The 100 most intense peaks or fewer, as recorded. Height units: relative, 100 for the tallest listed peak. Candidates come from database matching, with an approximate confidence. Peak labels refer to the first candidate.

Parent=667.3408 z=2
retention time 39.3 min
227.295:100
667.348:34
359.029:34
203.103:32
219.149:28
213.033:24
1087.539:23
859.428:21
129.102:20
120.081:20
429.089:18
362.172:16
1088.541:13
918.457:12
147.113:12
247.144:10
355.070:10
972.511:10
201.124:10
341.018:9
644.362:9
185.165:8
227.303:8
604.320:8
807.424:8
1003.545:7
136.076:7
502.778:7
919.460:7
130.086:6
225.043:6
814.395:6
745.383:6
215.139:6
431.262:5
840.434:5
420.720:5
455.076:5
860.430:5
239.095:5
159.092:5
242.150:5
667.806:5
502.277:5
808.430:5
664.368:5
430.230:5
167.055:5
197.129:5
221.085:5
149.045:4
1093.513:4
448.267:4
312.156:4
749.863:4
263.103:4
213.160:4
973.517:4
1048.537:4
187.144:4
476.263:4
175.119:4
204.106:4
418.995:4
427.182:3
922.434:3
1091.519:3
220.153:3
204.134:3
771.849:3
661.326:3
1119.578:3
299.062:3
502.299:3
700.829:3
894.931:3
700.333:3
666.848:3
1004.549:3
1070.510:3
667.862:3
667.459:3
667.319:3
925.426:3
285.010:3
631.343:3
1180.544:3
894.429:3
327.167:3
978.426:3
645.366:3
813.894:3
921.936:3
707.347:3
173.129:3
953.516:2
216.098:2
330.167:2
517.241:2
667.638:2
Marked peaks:
m/z 147.113: y1 +K
m/z 431.262: y4 +NGI
m/z 502.299: y5 +A
m/z 631.343: y6 +E
m/z 745.383: y7 +N
m/z 859.428: y8 +N
m/z 972.511: y9 +I
m/z 1087.539: y10 +D
m/z 247.144: b2 +VF
m/z 362.172: b3 +D
m/z 129.102: y1-18
m/z 130.086: y1-17
m/z 1070.510: y10-17
m/z 219.149: a2
m/z 120.081: imm F
m/z 220.153: a2 13C
m/z 860.430: y8 13C
m/z 973.517: y9 13C
m/z 1088.541: y10 13C
Proposed peptide: VFDINNEANGIK
Match probability: 99%
Elemental formula: C58H92N16O20
Theoretical neutral mass: 1332.6674 Da
Mass error: -0.2 ppm
Matched intensity: 27%
Bonds covered: 8 of 11
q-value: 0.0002
Specificity: one end was not made by the enzyme
Residues whose order the peaks leave open: V1-F2, N9-I11

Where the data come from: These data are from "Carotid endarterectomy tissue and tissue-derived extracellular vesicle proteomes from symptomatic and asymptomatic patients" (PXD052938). The specimen is from Homo sapiens. Carotid endarterectomy specimens from symptomatic and asymptomatic patients were dissected into the maximally diseased plaque zone and adjacent marginal zones. Extracellular vesicles were isolated from each region and profiled by label-free proteomics alongside a subset of intact tissues. The aim is to see how the plaque vesicle proteome differs by symptom status and tissue region. Cleaved with trypsin. Mass spectrometer Orbitrap Exploris 480, fragmentation HCD.